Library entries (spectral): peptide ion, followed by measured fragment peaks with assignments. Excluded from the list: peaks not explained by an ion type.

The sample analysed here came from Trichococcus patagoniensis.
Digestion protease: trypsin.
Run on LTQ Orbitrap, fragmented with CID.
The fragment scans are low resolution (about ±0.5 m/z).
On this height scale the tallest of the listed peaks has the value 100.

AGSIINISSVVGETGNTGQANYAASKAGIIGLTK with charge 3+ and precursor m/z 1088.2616
peak 556.06 5 "b6"
peak 652.16 4 "b7-NH3"
peak 669.11 16 "b7"
peak 801.35 10 "b17++ or y25-H2O+++"
peak 831.65 26 "y17++"
peak 882.50 29 "y18++"
peak 968.08 62 "y20++"
peak 987.27 24 "y10"
peak 1009.43 19 "y21-H2O++"
peak 1018.33 16 "y21++"
peak 1058.31 13 "y11 or b22-H2O++"
peak 1111.32 49 "y23++"
peak 1160.95 92 "y24++"
peak 1172.90 9 "b25-H2O++"
peak 1210.29 46 "y25++"
peak 1253.95 26 "y26++"
peak 1297.61 100 "y27++"
peak 1328.64 24 "b14"
peak 1354.23 22 "y28++"
peak 1366.48 5 "b29++"
peak 1411.08 65 "y29++"
peak 1467.59 28 "y30++"
peak 1499.51 27 "b16"
peak 1785.50 4 "b19"
Confidence: 99%

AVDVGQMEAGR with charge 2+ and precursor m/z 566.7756
peak 174.90 9 "y1"
peak 232.11 5 "y2"
peak 286.05 18 "b3"
peak 303.25 33 "y3"
peak 356.97 16 "a4"
peak 384.79 38 "b4"
peak 442.00 7 "b5"
peak 481.62 17 "y9++"
peak 557.67 75 "precursor-H2O++"
peak 684.14 12 "b7-NH3"
peak 691.22 26 "y6"
peak 701.01 32 "b7"
peak 701.90 10 "b7 13C"
peak 748.28 100 "y7"
peak 829.92 30 "b8"
peak 830.91 4 "b8 13C"
peak 847.19 40 "y8"
peak 962.14 48 "y9"
Confidence: 99%

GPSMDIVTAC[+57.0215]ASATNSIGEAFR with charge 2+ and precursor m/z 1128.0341
peak 469.97 6 "b5-H2O"
peak 522.14 13 "y4"
peak 573.01 7 "a6"
peak 579.28 33 "y5"
peak 580.38 6 "y5 13C"
peak 601.01 9 "b6"
peak 681.97 9 "b7-H2O"
peak 692.29 17 "y6 or y13++"
peak 700.00 17 "b7"
peak 700.86 10 "b7 13C"
peak 783.16 13 "b8-H2O"
peak 784.32 6 "b8-H2O 13C"
peak 801.15 20 "b8"
peak 854.06 27 "b9-H2O"
peak 872.03 31 "b9"
peak 893.39 22 "y8"
peak 994.41 59 "y9"
peak 995.52 9 "y9 13C"
peak 1015.25 6 "b10-NH3"
peak 1032.13 22 "b10"
peak 1065.21 24 "y10"
peak 1066.10 8 "y10 13C"
peak 1103.14 40 "b11"
peak 1104.33 9 "b11 13C"
peak 1152.27 73 "y11"
peak 1153.47 22 "y11 13C"
peak 1190.21 15 "b12"
peak 1191.05 10 "b12 13C"
peak 1223.41 48 "y12"
peak 1224.45 14 "y12 13C"
peak 1261.12 34 "b13"
peak 1262.19 6 "b13 13C"
peak 1383.70 62 "y13"
peak 1454.20 25 "y14"
peak 1537.48 6 "y15-H2O"
peak 1555.55 100 "y15"
peak 1556.58 67 "y15 13C"
peak 1654.51 43 "y16"
peak 1655.32 21 "y16 13C"
peak 1658.54 20 "b17-H2O"
peak 1659.55 13 "b17-H2O 13C"
peak 1716.35 6 "b18-NH3"
peak 1767.85 17 "y17"
peak 1845.46 6 "b19-NH3"
Confidence: 99%

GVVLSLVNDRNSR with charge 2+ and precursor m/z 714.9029
peak 255.86 8 "b3"
peak 341.10 4 "a4"
peak 358.11 3 "y3-H2O"
peak 359.20 6 "y3-NH3"
peak 376.29 31 "y3"
peak 456.31 6 "b5"
peak 514.24 8 "y4-H2O"
peak 515.31 21 "y4-NH3"
peak 531.06 9 "y9++"
peak 532.29 100 "y4"
peak 533.32 16 "y4 13C"
peak 551.28 11 "b6-H2O"
peak 569.23 14 "b6"
peak 630.23 6 "y5-NH3"
peak 647.34 3 "y5"
peak 668.19 10 "b7"
peak 669.31 4 "b7 13C"
peak 705.84 36 "precursor-H2O++"
peak 782.36 4 "b8"
peak 860.28 3 "y7"
peak 897.20 21 "b9"
peak 898.28 6 "b9 13C"
peak 956.47 10 "y8-NH3"
peak 957.27 5 "y8-NH3 13C"
peak 1042.49 7 "y9-H2O"
peak 1043.44 36 "y9-NH3"
peak 1044.44 16 "y9-NH3 13C"
peak 1053.51 7 "b10"
peak 1054.57 3 "b10 13C"
peak 1272.73 9 "y11"
Confidence: 99%

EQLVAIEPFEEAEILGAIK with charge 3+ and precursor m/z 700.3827
peak 388.00 33 "y4"
peak 469.97 12 "b4"
peak 501.10 14 "y5"
peak 524.03 4 "b5-NH3"
peak 654.09 65 "b6"
peak 658.80 16 "y12++"
peak 714.27 10 "y13-H2O++"
peak 723.20 100 "y13++"
peak 779.72 19 "y14++"
peak 799.41 38 "b14++"
peak 815.19 49 "y15++"
peak 856.50 72 "b15++"
peak 862.23 3 "b8-H2O"
peak 920.14 63 "b17++"
peak 943.34 12 "y9"
peak 1445.46 8 "y13"
peak 1485.36 11 "b13"
peak 1486.51 4 "b13 13C"
Confidence: 99%